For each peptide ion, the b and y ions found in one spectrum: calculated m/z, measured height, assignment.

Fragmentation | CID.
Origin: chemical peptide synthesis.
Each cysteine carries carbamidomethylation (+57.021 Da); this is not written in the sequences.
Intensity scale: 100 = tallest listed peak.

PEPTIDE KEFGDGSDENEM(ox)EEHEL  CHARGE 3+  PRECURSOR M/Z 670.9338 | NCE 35
-----
m/z=203.11, rel=1, annotation=b3²⁺
m/z=258.14, rel=3, annotation=b2
m/z=261.14, rel=3, annotation=y2
m/z=264.13, rel=1, annotation=y4²⁺
m/z=289.13, rel=1, annotation=b5²⁺
m/z=317.65, rel=1, annotation=b6²⁺
m/z=328.65, rel=1, annotation=y5²⁺
m/z=361.16, rel=2, annotation=b7²⁺
m/z=398.20, rel=46, annotation=y3
m/z=402.17, rel=16, annotation=y6²⁺
m/z=405.21, rel=11, annotation=b3
m/z=418.67, rel=6, annotation=b8²⁺
m/z=462.23, rel=4, annotation=b4
m/z=466.69, rel=12, annotation=y7²⁺
m/z=483.20, rel=13, annotation=b9²⁺
m/z=527.25, rel=27, annotation=y4
m/z=540.22, rel=26, annotation=b10²⁺
m/z=577.26, rel=21, annotation=b5
m/z=588.23, rel=16, annotation=y9²⁺
m/z=604.74, rel=64, annotation=b11²⁺
m/z=634.28, rel=9, annotation=b6
m/z=645.74, rel=5, annotation=y10²⁺
m/z=656.29, rel=51, annotation=y5
m/z=678.26, rel=16, annotation=b12²⁺
m/z=689.26, rel=3, annotation=y11²⁺
m/z=717.77, rel=13, annotation=y12²⁺
m/z=721.32, rel=16, annotation=b7
m/z=742.78, rel=26, annotation=b13²⁺
m/z=775.28, rel=7, annotation=y13²⁺
m/z=803.32, rel=67, annotation=y6
m/z=807.30, rel=68, annotation=b14²⁺
m/z=836.34, rel=26, annotation=b8
m/z=875.83, rel=25, annotation=b15²⁺
m/z=877.33, rel=17, annotation=y15²⁺
m/z=932.37, rel=41, annotation=y7
m/z=940.35, rel=100, annotation=b16²⁺
m/z=965.38, rel=31, annotation=b9
m/z=1046.41, rel=14, annotation=y8
m/z=1079.43, rel=15, annotation=b10
m/z=1175.45, rel=2, annotation=y9
m/z=1208.47, rel=7, annotation=b11
m/z=1290.48, rel=1, annotation=y10
m/z=1355.51, rel=1, annotation=b12
m/z=1377.51, rel=1, annotation=y11
m/z=1434.53, rel=1, annotation=y12
m/z=1484.55, rel=1, annotation=b13
m/z=1613.59, rel=1, annotation=b14
-----

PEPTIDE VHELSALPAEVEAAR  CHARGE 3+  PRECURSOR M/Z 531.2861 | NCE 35
-----
m/z=175.12, rel=1, annotation=y1
m/z=223.62, rel=1, annotation=y4²⁺
m/z=237.13, rel=1, annotation=b2
m/z=246.16, rel=4, annotation=y2
m/z=273.16, rel=2, annotation=y5²⁺
m/z=317.19, rel=6, annotation=y3
m/z=319.17, rel=1, annotation=b6²⁺
m/z=337.68, rel=1, annotation=y6²⁺
m/z=366.18, rel=1, annotation=b3
m/z=373.20, rel=1, annotation=y7²⁺
m/z=375.71, rel=10, annotation=b7²⁺
m/z=421.72, rel=100, annotation=y8²⁺
m/z=424.24, rel=8, annotation=b8²⁺
m/z=446.24, rel=17, annotation=y4
m/z=459.76, rel=11, annotation=b9²⁺
m/z=478.26, rel=3, annotation=y9²⁺
m/z=479.26, rel=1, annotation=b4
m/z=524.28, rel=1, annotation=b10²⁺
m/z=545.30, rel=13, annotation=y5
m/z=557.30, rel=1, annotation=y11²⁺
m/z=566.29, rel=1, annotation=b5
m/z=573.81, rel=12, annotation=b11²⁺
m/z=637.33, rel=8, annotation=b6
m/z=638.33, rel=14, annotation=b12²⁺
m/z=673.85, rel=5, annotation=b13²⁺
m/z=674.35, rel=15, annotation=y6
m/z=678.36, rel=1, annotation=y13²⁺
m/z=709.37, rel=5, annotation=b14²⁺
m/z=745.38, rel=5, annotation=y7
m/z=750.41, rel=50, annotation=b7
m/z=842.44, rel=16, annotation=y8
m/z=847.47, rel=1, annotation=b8
m/z=918.50, rel=2, annotation=b9
m/z=955.52, rel=1, annotation=y9
m/z=1047.55, rel=2, annotation=b10
m/z=1146.62, rel=1, annotation=b11
-----

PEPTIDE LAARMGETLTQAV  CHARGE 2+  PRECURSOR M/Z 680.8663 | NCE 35
-----
m/z=256.17, rel=1, annotation=b3
m/z=317.18, rel=3, annotation=y3
m/z=365.19, rel=1, annotation=b7²⁺
m/z=412.27, rel=3, annotation=b4
m/z=418.23, rel=6, annotation=y4
m/z=472.26, rel=3, annotation=b9²⁺
m/z=522.78, rel=3, annotation=b10²⁺
m/z=531.31, rel=5, annotation=y5
m/z=543.31, rel=2, annotation=b5
m/z=553.29, rel=1, annotation=y10²⁺
m/z=586.81, rel=36, annotation=b11²⁺
m/z=588.81, rel=4, annotation=y11²⁺
m/z=600.33, rel=4, annotation=b6
m/z=622.33, rel=100, annotation=b12²⁺
m/z=624.32, rel=3, annotation=y12²⁺
m/z=632.36, rel=7, annotation=y6
m/z=729.37, rel=10, annotation=b7
m/z=761.40, rel=2, annotation=y7
m/z=818.43, rel=2, annotation=y8
m/z=830.42, rel=6, annotation=b8
m/z=943.50, rel=21, annotation=b9
m/z=949.47, rel=2, annotation=y9
m/z=1044.55, rel=14, annotation=b10
m/z=1105.57, rel=1, annotation=y10
m/z=1172.61, rel=5, annotation=b11
m/z=1176.60, rel=1, annotation=y11
m/z=1243.65, rel=1, annotation=b12
m/z=1247.64, rel=1, annotation=y12
-----

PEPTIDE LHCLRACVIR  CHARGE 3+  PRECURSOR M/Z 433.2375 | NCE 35
-----
m/z=126.08, rel=1, annotation=b2²⁺
m/z=144.61, rel=1, annotation=y2²⁺
m/z=175.12, rel=2, annotation=y1
m/z=194.14, rel=1, annotation=y3²⁺
m/z=206.09, rel=1, annotation=b3²⁺
m/z=251.15, rel=22, annotation=b2
m/z=262.64, rel=1, annotation=b4²⁺
m/z=274.15, rel=1, annotation=y4²⁺
m/z=288.20, rel=1, annotation=y2
m/z=340.69, rel=2, annotation=b5²⁺
m/z=376.21, rel=1, annotation=b6²⁺
m/z=387.72, rel=2, annotation=y6²⁺
m/z=411.18, rel=4, annotation=b3
m/z=444.27, rel=8, annotation=y7²⁺
m/z=456.22, rel=1, annotation=b7²⁺
m/z=505.75, rel=2, annotation=b8²⁺
m/z=524.26, rel=100, annotation=b4
m/z=524.28, rel=100, annotation=y8²⁺
m/z=547.30, rel=1, annotation=y4
m/z=562.30, rel=1, annotation=b9²⁺
m/z=592.81, rel=15, annotation=y9²⁺
m/z=618.34, rel=1, annotation=y5
m/z=680.37, rel=1, annotation=b5
m/z=751.40, rel=1, annotation=b6
m/z=774.44, rel=1, annotation=y6
m/z=1010.50, rel=1, annotation=b8
-----

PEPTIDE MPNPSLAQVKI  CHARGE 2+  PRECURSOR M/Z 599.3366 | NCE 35
-----
m/z=229.10, rel=10, annotation=b2
m/z=260.20, rel=23, annotation=y2
m/z=336.23, rel=2, annotation=y6²⁺
m/z=343.14, rel=23, annotation=b3
m/z=359.27, rel=7, annotation=y3
m/z=428.27, rel=9, annotation=y8²⁺
m/z=440.20, rel=10, annotation=b4
m/z=485.29, rel=26, annotation=y9²⁺
m/z=487.32, rel=8, annotation=y4
m/z=527.23, rel=4, annotation=b5
m/z=533.79, rel=100, annotation=b10²⁺
m/z=533.82, rel=100, annotation=y10²⁺
m/z=558.36, rel=19, annotation=y5
m/z=640.31, rel=7, annotation=b6
m/z=671.45, rel=6, annotation=y6
m/z=711.35, rel=8, annotation=b7
m/z=758.48, rel=8, annotation=y7
m/z=839.41, rel=23, annotation=b8
m/z=855.53, rel=73, annotation=y8
m/z=938.48, rel=65, annotation=b9
m/z=969.57, rel=23, annotation=y9
m/z=1066.57, rel=15, annotation=b10
m/z=1066.63, rel=15, annotation=y10
-----

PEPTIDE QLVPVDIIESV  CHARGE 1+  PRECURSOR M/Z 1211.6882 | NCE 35
-----
m/z=341.22, rel=1, annotation=b3
m/z=438.27, rel=1, annotation=b4
m/z=447.24, rel=1, annotation=y4
m/z=537.34, rel=4, annotation=b5
m/z=560.33, rel=1, annotation=y5
m/z=652.37, rel=4, annotation=b6
m/z=675.36, rel=2, annotation=y6
m/z=765.45, rel=12, annotation=b7
m/z=871.48, rel=100, annotation=y8
m/z=878.53, rel=18, annotation=b8
m/z=970.55, rel=16, annotation=y9
m/z=1007.58, rel=24, annotation=b9
m/z=1083.63, rel=1, annotation=y10
m/z=1094.61, rel=24, annotation=b10
-----

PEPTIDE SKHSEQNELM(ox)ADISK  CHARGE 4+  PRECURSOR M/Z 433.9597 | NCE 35
-----
m/z=147.11, rel=1, annotation=y1
m/z=147.41, rel=1, annotation=b4³⁺
m/z=174.12, rel=1, annotation=y3²⁺
m/z=216.13, rel=1, annotation=b2
m/z=220.62, rel=1, annotation=b4²⁺
m/z=231.63, rel=1, annotation=y4²⁺
m/z=233.11, rel=1, annotation=b6³⁺
m/z=234.14, rel=3, annotation=y2
m/z=267.15, rel=3, annotation=y5²⁺
m/z=271.13, rel=1, annotation=b7³⁺
m/z=285.14, rel=1, annotation=b5²⁺
m/z=314.14, rel=6, annotation=b8³⁺
m/z=340.67, rel=22, annotation=y6²⁺
m/z=347.23, rel=10, annotation=y3
m/z=349.17, rel=1, annotation=b6²⁺
m/z=351.84, rel=15, annotation=b9³⁺
m/z=353.19, rel=1, annotation=b3
m/z=397.21, rel=9, annotation=y7²⁺
m/z=400.85, rel=100, annotation=b10³⁺
m/z=406.19, rel=6, annotation=b7²⁺
m/z=424.53, rel=15, annotation=b11³⁺
m/z=440.23, rel=1, annotation=b4
m/z=461.73, rel=3, annotation=y8²⁺
m/z=462.26, rel=14, annotation=y4
m/z=462.87, rel=13, annotation=b12³⁺
m/z=470.71, rel=99, annotation=b8²⁺
m/z=500.56, rel=1, annotation=b13³⁺
m/z=506.57, rel=1, annotation=y13³⁺
m/z=518.75, rel=10, annotation=y9²⁺
m/z=527.25, rel=40, annotation=b9²⁺
m/z=529.58, rel=2, annotation=b14³⁺
m/z=533.29, rel=49, annotation=y5
m/z=549.27, rel=3, annotation=y14³⁺
m/z=569.27, rel=1, annotation=b5
m/z=600.77, rel=18, annotation=b10²⁺
m/z=636.29, rel=3, annotation=b11²⁺
m/z=647.30, rel=1, annotation=y11²⁺
m/z=680.33, rel=36, annotation=y6
m/z=690.82, rel=1, annotation=y12²⁺
m/z=693.80, rel=5, annotation=b12²⁺
m/z=697.33, rel=1, annotation=b6
m/z=793.41, rel=1, annotation=y7
m/z=811.37, rel=1, annotation=b7
m/z=823.40, rel=1, annotation=y14²⁺
m/z=922.46, rel=1, annotation=y8
m/z=1053.50, rel=1, annotation=b9
-----

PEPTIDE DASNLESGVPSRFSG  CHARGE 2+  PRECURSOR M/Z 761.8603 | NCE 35
-----
m/z=274.10, rel=1, annotation=b3
m/z=310.14, rel=2, annotation=y3
m/z=375.20, rel=1, annotation=y7²⁺
m/z=388.15, rel=1, annotation=b4
m/z=447.23, rel=1, annotation=y9²⁺
m/z=466.24, rel=2, annotation=y4
m/z=501.23, rel=6, annotation=b5
m/z=553.27, rel=3, annotation=y5
m/z=568.29, rel=1, annotation=y11²⁺
m/z=607.29, rel=2, annotation=b12²⁺
m/z=625.31, rel=1, annotation=y12²⁺
m/z=630.27, rel=14, annotation=b6
m/z=650.33, rel=100, annotation=y6
m/z=680.83, rel=5, annotation=b13²⁺
m/z=704.35, rel=2, annotation=y14²⁺
m/z=717.30, rel=5, annotation=b7
m/z=724.34, rel=9, annotation=b14²⁺
m/z=749.39, rel=3, annotation=y7
m/z=774.33, rel=1, annotation=b8
m/z=806.42, rel=6, annotation=y8
m/z=873.39, rel=53, annotation=b9
m/z=893.45, rel=9, annotation=y9
m/z=970.45, rel=1, annotation=b10
m/z=1022.49, rel=6, annotation=y10
m/z=1057.48, rel=1, annotation=b11
m/z=1135.57, rel=1, annotation=y11
m/z=1213.58, rel=3, annotation=b12
m/z=1249.62, rel=1, annotation=y12
m/z=1336.65, rel=1, annotation=y13
m/z=1360.65, rel=1, annotation=b13
-----

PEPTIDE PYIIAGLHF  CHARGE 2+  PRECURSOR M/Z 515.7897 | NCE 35
-----
m/z=166.09, rel=3, annotation=y1
m/z=237.13, rel=1, annotation=y4²⁺
m/z=261.12, rel=70, annotation=b2
m/z=272.65, rel=1, annotation=y5²⁺
m/z=303.15, rel=16, annotation=y2
m/z=329.19, rel=1, annotation=y6²⁺
m/z=374.21, rel=47, annotation=b3
m/z=416.23, rel=4, annotation=y3
m/z=433.25, rel=50, annotation=b8²⁺
m/z=467.26, rel=2, annotation=y8²⁺
m/z=473.25, rel=35, annotation=y4
m/z=487.29, rel=19, annotation=b4
m/z=544.29, rel=48, annotation=y5
m/z=558.33, rel=16, annotation=b5
m/z=615.35, rel=5, annotation=b6
m/z=657.37, rel=79, annotation=y6
m/z=728.43, rel=8, annotation=b7
m/z=770.46, rel=100, annotation=y7
m/z=865.49, rel=4, annotation=b8
m/z=933.52, rel=12, annotation=y8
-----

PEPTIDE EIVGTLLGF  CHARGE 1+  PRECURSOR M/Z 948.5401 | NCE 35
-----
m/z=336.19, rel=2, annotation=y3
m/z=342.20, rel=1, annotation=b3
m/z=399.22, rel=1, annotation=b4
m/z=449.28, rel=5, annotation=y4
m/z=500.27, rel=8, annotation=b5
m/z=550.32, rel=13, annotation=y5
m/z=607.34, rel=16, annotation=y6
m/z=613.36, rel=51, annotation=b6
m/z=706.41, rel=31, annotation=y7
m/z=726.44, rel=100, annotation=b7
m/z=783.46, rel=49, annotation=b8
m/z=819.50, rel=1, annotation=y8
-----

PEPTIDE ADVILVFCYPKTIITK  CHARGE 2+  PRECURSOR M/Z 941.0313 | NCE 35
-----
m/z=286.14, rel=4, annotation=b3
m/z=361.24, rel=4, annotation=y3
m/z=399.22, rel=11, annotation=b4
m/z=474.33, rel=2, annotation=y4
m/z=482.30, rel=1, annotation=y8²⁺
m/z=512.31, rel=19, annotation=b5
m/z=562.31, rel=2, annotation=y9²⁺
m/z=575.38, rel=5, annotation=y5
m/z=611.38, rel=14, annotation=b6
m/z=635.85, rel=4, annotation=y10²⁺
m/z=653.85, rel=1, annotation=b11²⁺
m/z=685.38, rel=13, annotation=y11²⁺
m/z=703.47, rel=3, annotation=y6
m/z=704.37, rel=3, annotation=b12²⁺
m/z=741.92, rel=16, annotation=y12²⁺
m/z=758.44, rel=12, annotation=b7
m/z=798.47, rel=9, annotation=y13²⁺
m/z=800.52, rel=34, annotation=y7
m/z=817.45, rel=5, annotation=b14²⁺
m/z=848.00, rel=27, annotation=y14²⁺
m/z=867.98, rel=4, annotation=b15²⁺
m/z=905.51, rel=11, annotation=y15²⁺
m/z=918.48, rel=18, annotation=b8
m/z=963.59, rel=26, annotation=y8
m/z=1081.54, rel=6, annotation=b9
m/z=1123.62, rel=45, annotation=y9
m/z=1178.59, rel=2, annotation=b10
m/z=1270.69, rel=100, annotation=y10
m/z=1306.69, rel=2, annotation=b11
m/z=1369.75, rel=36, annotation=y11
m/z=1407.73, rel=5, annotation=b12
m/z=1482.84, rel=14, annotation=y12
m/z=1520.82, rel=9, annotation=b13
m/z=1595.92, rel=1, annotation=y13
m/z=1633.90, rel=9, annotation=b14
m/z=1734.95, rel=5, annotation=b15
-----